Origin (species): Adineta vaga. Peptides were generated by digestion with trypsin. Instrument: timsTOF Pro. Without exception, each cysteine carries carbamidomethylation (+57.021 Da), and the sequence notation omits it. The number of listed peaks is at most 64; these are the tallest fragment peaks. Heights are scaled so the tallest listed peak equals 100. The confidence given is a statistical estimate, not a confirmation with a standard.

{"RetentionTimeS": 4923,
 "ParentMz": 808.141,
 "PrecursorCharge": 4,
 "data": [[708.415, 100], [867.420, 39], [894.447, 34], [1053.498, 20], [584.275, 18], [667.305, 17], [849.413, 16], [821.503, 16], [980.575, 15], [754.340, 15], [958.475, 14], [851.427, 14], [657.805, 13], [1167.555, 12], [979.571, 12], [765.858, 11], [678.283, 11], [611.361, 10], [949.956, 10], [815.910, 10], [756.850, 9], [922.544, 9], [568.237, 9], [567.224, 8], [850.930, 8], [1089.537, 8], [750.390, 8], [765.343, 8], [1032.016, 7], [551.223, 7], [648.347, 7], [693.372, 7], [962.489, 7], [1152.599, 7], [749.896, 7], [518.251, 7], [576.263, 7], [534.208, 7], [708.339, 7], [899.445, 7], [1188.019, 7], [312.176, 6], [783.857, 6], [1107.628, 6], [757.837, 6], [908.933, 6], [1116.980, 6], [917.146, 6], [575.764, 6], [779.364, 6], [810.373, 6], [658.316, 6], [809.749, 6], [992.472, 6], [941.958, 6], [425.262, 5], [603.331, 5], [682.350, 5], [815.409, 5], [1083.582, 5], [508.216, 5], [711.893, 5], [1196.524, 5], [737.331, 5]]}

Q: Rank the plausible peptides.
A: LDDHSVSLWNFQSAMNYNQGTIPSVIHR (confident)

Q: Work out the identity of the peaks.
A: 312.176 (y2); 425.262 (y3); 518.251 (b9-H2O²⁺); 568.237 (b5); 575.764 (b10-NH3²⁺); 576.263 (b10-NH3²⁺ isotope); 584.275 (b10²⁺); 611.361 (y5); 657.805 (b11²⁺); 667.305 (b6); 708.415 (y6); 749.896 (y13²⁺); 754.340 (b7); 756.850 (b13-NH3²⁺); 815.409 (y14²⁺); 815.910 (y14²⁺ isotope); 821.503 (y7); 849.413 (b8-H2O); 850.930 (y15²⁺); 851.427 (y15²⁺ isotope); 867.420 (b8); 894.447 (y16²⁺); 922.544 (y8); 949.956 (y17-NH3²⁺); 958.475 (y17²⁺); 979.571 (y9); 1032.016 (y18²⁺); 1053.498 (b9); 1107.628 (y10); 1116.980 (b19-H2O²⁺); 1167.555 (b10); 1196.524 (b21-NH3²⁺)

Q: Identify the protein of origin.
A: Laminin subunit alpha (EDS130_LOCUS8439, A0A813XNH4, Adineta ricciae), residues 2921 to 2948; number of other genes with the same peptide: 2.